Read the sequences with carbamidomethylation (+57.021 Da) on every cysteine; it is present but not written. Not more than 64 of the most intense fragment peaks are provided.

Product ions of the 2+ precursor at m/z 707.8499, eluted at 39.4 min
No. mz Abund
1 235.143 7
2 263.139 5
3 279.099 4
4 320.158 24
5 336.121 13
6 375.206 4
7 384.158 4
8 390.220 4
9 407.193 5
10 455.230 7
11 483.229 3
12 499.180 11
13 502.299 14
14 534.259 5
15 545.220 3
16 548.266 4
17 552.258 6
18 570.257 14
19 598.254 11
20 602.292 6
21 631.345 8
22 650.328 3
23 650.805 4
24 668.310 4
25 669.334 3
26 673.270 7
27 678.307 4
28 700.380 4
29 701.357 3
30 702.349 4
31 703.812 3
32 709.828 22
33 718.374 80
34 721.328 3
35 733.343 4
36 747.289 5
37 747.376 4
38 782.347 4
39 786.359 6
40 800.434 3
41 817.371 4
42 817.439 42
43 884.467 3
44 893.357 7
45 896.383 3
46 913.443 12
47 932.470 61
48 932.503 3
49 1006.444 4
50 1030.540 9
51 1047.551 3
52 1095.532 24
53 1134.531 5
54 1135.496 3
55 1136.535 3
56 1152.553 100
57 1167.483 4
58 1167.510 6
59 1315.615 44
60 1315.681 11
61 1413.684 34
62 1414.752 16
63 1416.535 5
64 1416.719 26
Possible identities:
1. VYGYDVSENQLK | high, 99%
Mods: none | Theoretical neutral mass: 1413.6776 Da
Annotation: a2 at 235.14, b2 at 263.14, YD internal at 279.10, b3 at 320.16, GYD internal at 336.12, YGY internal at 384.16, a4 at 455.23, b4 at 483.23, YGYD internal at 499.18, y4 at 502.30, y9²⁺ at 548.27, a5 at 570.26, b5 at 598.25, y5 at 631.35, y6 at 718.37, y7 at 817.44, y8 at 932.47, y9 at 1095.53, y10-H2O at 1134.53, y10 at 1152.55, y11 at 1315.62

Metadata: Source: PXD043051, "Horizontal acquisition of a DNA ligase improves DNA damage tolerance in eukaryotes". Biological source: Adineta vaga. Protein cleavage by trypsin. Note that the instrument was timsTOF Pro.